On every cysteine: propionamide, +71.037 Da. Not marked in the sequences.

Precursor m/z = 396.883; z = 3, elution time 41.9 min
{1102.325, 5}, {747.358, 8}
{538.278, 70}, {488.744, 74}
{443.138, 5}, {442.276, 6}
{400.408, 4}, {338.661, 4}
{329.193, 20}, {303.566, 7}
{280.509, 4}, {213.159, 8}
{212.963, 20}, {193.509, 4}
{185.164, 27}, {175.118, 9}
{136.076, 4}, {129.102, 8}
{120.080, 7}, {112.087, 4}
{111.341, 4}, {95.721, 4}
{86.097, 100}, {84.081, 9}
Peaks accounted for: y1 +R at 175.118, y3 +PG at 329.193, y4 +L at 442.276, y9(2+) at 488.744, y10(2+) +V at 538.278, b2 +IV at 213.159, b7 at 747.358, a2 at 185.164, imm L/I at 86.097, imm R-NH3 at 112.087
Candidate: IVSPQEALPGR + a sodium ion in place of a proton (+21.982 Da) (site open) [90%]
From protein: Mitochondrial peptide methionine sulfoxide reductase (MSRA, P54149)
Organism: Bos taurus
Precursor neutral mass: 1187.627 Da

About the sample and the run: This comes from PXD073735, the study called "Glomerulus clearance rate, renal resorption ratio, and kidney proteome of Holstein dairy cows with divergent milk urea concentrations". The sample was taken from Bos taurus. Experimental condition: strain: German Holstein; material: kidney cortex and medulla; medium: total mixed ration, 15% crude protein. The protease here was trypsin. Spectra were acquired on Q Exactive HF.